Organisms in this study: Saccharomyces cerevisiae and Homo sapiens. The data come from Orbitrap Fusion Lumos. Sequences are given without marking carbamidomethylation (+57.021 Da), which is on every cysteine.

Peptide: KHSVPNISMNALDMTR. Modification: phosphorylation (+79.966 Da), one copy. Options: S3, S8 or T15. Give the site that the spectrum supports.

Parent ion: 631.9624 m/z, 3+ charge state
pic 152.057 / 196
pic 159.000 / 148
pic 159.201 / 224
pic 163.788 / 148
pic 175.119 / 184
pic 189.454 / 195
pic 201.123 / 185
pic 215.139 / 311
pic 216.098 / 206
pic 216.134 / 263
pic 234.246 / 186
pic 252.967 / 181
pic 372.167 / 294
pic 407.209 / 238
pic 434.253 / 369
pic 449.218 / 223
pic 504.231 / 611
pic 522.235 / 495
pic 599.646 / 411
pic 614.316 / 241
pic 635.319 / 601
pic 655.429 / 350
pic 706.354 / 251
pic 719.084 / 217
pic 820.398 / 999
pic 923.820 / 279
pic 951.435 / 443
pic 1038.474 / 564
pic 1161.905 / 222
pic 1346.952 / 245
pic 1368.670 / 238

The modification sits at S3, so the peptide is KHS(+79.97)VPNISMNALDMTR. A fit to b6^2 at 372.167 and y9 at 1038.474 is obtained with S3 and not with S8. With the modification on S3 there is a fit to y5 at 635.319, y7 at 820.398 and y9 at 1038.474; with it on T15 there is not.

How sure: confident, 98%
Marked peaks: 175.119 y1; 201.123 IS internal; 372.167 b6^2; 407.209 y3; 434.253 b4-H3PO4; 504.231 y4-H2O; 522.235 y4; 635.319 y5; 706.354 y6; 820.398 y7; 951.435 y8; 1038.474 y9